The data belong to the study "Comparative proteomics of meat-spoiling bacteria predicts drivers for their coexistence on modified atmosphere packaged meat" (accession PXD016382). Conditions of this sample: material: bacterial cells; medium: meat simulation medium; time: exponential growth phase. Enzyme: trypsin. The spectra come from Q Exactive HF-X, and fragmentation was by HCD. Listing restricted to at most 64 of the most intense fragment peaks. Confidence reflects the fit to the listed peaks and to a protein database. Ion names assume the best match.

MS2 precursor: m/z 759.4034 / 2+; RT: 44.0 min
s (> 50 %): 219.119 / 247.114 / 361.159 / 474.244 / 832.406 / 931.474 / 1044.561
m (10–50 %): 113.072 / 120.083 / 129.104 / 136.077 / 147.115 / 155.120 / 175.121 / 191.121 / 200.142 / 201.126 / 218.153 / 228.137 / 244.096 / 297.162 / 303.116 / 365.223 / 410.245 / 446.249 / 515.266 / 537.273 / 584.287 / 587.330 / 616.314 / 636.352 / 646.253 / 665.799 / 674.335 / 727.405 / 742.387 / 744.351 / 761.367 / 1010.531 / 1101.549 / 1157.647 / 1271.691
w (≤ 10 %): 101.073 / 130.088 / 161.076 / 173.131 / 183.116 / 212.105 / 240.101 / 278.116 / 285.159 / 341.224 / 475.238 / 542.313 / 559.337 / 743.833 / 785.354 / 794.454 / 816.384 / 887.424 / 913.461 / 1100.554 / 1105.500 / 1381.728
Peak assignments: 147.115 (y_1 +K); 218.153 (y_2 +A); 365.223 (y_3 +F); 537.273 (y_5 +GD); 674.335 (y_6 +H); 761.367 (y_7 +S); 832.406 (y_8 +A); 931.474 (y_9 +V); 1044.561 (y_10 +I); 1157.647 (y_11 +L); 1271.691 (y_12 +N); 636.352 (y_12 2+); 247.114 (b_2 +M[Oxidation]V); 361.159 (b_3 +N); 474.244 (b_4 +L); 587.330 (b_5 +I); 129.104 (y_1-H2O); 130.088 (y_1-NH3); 200.142 (y_2-H2O); 201.126 (y_2-NH3); 913.461 (y_9-H2O); 183.116 (b_2-CH4SO); 297.162 (b_3-CH4SO); 410.245 (b_4-CH4SO); 219.119 (a_2); 446.249 (a_4); 559.337 (a_5); 727.405 (precursor-CH4SO 2+); 228.137 (internal NL); 341.224 (internal NLI); 120.083 (imm. F)
Candidates:
#1 M[Oxidation]VNLIVASHGDFAK (99%)
Molecular formula: C67H108N18O20S; Calculated monoisotopic mass: 1516.7708 Da; Error: +14.1 ppm; Share of listed intensity explained: 70%; Backbone bonds with an ion: 11 of 13; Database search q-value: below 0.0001; Observed mass: 1516.792 Da; Residues whose order the peaks leave open: M1-V2, G10-D11